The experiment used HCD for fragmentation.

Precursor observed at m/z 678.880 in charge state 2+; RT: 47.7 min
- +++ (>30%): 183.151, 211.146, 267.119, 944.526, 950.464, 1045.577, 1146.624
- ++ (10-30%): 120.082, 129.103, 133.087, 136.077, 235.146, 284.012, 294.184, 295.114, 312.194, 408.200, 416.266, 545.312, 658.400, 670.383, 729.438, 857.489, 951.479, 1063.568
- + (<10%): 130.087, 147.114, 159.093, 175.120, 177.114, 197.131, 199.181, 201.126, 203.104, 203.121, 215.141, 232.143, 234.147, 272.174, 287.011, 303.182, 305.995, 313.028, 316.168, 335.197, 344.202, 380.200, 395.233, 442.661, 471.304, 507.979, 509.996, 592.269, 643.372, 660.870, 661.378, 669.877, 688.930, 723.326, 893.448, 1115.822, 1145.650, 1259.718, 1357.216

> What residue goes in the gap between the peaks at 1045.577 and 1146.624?
The difference is 101.047, which corresponds to threonine (T), residue mass 101.048.

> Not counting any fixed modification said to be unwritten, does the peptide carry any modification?
Yes. On the peptide: deamidation on Q9.

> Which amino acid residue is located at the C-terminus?
Arginine, symbol R.

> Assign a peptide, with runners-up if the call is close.
PITTSQALQ[Deamidated]IAGR (confidence 99%)

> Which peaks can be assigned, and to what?
y1 = 175.120, a2 = 183.151, int. IT-H2O = 197.131, int. TT = 203.104, b2 = 211.146, int. IT = 215.141, y2 = 232.143, b3-H2O = 294.184, y3 = 303.182, b3 = 312.194, b4-H2O = 395.233, y4 = 416.266, y5 = 545.312, y6 = 658.400, precursor-H2O(2+) = 669.877, precursor-NH3(2+) = 670.383, y7 = 729.438, y8 = 857.489, y9 = 944.526, y10 = 1045.577, y11 = 1146.624, y12 = 1259.718

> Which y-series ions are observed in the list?
y1, y2, y3, y4, y5, y6, y7, y8, y9, y10, y11 and y12.

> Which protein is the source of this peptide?
ATP-dependent RNA helicase SUPV3L1, mitochondrial (SUPV3L1, Q8IYB8), residues 458 to 470.